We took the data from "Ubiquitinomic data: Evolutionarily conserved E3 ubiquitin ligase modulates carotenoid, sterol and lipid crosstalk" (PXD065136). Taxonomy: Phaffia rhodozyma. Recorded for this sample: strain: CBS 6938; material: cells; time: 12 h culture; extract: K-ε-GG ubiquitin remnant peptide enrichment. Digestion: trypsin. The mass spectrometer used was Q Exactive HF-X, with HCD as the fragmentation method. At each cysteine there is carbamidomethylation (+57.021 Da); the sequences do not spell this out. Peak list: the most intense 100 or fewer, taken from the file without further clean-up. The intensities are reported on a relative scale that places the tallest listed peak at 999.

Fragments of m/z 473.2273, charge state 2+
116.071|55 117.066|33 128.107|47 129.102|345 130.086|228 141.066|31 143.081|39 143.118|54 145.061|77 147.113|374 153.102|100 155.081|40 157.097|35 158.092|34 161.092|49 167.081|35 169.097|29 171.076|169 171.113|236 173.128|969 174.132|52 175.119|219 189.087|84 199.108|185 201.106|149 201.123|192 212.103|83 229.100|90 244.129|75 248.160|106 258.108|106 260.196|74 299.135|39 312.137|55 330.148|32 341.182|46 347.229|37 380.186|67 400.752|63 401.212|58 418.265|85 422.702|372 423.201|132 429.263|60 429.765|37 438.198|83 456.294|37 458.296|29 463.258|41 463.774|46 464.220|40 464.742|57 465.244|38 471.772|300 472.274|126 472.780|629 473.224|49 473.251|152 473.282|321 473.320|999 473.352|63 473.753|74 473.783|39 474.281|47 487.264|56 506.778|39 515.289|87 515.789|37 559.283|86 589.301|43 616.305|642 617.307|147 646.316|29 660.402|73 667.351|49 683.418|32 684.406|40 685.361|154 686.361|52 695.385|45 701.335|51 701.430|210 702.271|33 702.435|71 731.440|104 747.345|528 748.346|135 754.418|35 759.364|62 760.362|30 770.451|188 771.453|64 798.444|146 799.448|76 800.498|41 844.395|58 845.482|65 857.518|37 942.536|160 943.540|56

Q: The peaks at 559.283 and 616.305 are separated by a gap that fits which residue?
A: The interval measures 57.022 and matches glycine (G), residue mass 57.021.

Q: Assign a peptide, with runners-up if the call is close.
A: TPMGGTPER
Confidence in the match: confident, 99%

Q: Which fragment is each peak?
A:
- 175.119: y1
- 401.212: y3
- 559.283: y5
- 616.305: y6
- 747.345: y7
- 844.395: y8
- 422.702: y8^2
- 199.108: b2
- 330.148: b3
- 158.092: y1-17
- 312.137: b3-18
- 171.113: a2
- 464.220: precursor-18^2
- 473.224: precursor^2
- 423.201: y8^2 13C
- 617.307: y6 13C
- 748.346: y7 13C
Another precursor seems to contribute: SGVSRPTIK (2+), giving b2 145.061, y1 147.113, b3 244.129, y2 260.196, y4 458.296, b5 487.264, b7 685.361, y6 701.430, b8 798.444, y7 800.498, y8 857.518